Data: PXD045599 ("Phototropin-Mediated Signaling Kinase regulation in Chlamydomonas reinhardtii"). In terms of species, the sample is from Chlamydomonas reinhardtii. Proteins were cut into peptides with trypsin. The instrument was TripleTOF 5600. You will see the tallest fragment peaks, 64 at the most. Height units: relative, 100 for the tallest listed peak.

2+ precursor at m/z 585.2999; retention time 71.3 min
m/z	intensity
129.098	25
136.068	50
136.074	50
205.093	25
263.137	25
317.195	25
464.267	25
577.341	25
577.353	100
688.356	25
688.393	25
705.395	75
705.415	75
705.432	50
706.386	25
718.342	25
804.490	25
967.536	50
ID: SDYVQLFAAR, near certain, 99%
Calculated monoisotopic mass: 1168.5877 Da
Matched intensity: 34%
Bond coverage: 5 of 9
Protein: Uncharacterized protein (CHLRE_08g360900v5, A8J493)
Protein positions: 31-40
Taxon: Chlamydomonas reinhardtii
Peptide ends: one end was not made by the enzyme
Order not shown by the fragments: S1-D2, Y3-V4, A8-R10
Assignments: y6+ = 705.395, Y immonium = 136.074, y8+ = 967.536, y3+ = 317.195, y4+ = 464.267, y5+ = 577.341